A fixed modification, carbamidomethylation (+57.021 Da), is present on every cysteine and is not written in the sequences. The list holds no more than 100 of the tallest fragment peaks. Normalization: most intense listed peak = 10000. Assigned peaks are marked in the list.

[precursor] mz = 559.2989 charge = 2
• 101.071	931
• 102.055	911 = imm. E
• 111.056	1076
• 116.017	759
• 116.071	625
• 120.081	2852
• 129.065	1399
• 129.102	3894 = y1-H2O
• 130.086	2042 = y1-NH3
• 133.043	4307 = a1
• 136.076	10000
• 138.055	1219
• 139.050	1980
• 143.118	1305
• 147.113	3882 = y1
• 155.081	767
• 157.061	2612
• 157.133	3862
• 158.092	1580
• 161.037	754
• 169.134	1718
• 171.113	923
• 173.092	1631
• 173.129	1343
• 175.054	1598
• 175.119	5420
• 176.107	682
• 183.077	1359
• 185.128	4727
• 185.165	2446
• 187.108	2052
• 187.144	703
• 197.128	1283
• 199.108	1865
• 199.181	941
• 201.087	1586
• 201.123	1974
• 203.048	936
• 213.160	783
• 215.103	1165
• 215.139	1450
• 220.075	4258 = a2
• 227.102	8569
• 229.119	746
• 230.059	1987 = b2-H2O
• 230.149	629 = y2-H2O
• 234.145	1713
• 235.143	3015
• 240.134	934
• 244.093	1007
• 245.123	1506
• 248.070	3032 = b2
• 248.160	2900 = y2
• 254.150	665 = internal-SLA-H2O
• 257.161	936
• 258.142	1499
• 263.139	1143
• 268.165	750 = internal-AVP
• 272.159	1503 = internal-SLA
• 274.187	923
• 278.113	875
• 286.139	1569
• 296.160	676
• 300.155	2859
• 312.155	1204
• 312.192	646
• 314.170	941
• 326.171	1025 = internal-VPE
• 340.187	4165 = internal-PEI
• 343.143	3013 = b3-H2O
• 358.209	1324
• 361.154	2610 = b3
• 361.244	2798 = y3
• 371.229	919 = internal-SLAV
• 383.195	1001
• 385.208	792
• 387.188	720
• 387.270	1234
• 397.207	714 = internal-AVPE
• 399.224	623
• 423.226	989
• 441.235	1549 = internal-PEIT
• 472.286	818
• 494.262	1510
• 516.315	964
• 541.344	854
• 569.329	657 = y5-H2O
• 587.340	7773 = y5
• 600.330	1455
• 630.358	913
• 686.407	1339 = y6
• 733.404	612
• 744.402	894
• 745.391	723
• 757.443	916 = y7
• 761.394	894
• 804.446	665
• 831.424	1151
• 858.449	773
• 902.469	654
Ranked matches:
- CSLAVPEITK (99%)
Calculated mass: 1116.5849 Da
Error: -1.5 ppm
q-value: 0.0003
Measured neutral mass: 1116.583 Da
Stretches of unproven order: C1-S2, P6-E7
Likely co-fragmented peptide: IADVVYNASNNELVR (3+), giving y1 175.119, b2 185.128, y2 274.187, b3 300.155, y3 387.270, b4 399.224, y4 516.315, y5 630.358, y6 744.402, y8 902.469

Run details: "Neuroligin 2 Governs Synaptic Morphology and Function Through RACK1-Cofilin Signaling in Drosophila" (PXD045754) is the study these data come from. The specimen is from Drosophila melanogaster. The study asks how Drosophila Neuroligin 2 (DNlg2) controls F-actin assembly at the neuromuscular junction. Mass spectrometry was used to find DNlg2-interacting proteins. One experiment used GFP-Trap pull-down of EGFP-tagged DNlg2 against a GFP-only control. The other used GST pull-downs of the extracellular and intracellular DNlg2 fragments incubated with adult fly head lysate. Proteins were subjected to digestion with trypsin. The peptide ions were fragmented by HCD; the mass spectrometer was Q Exactive.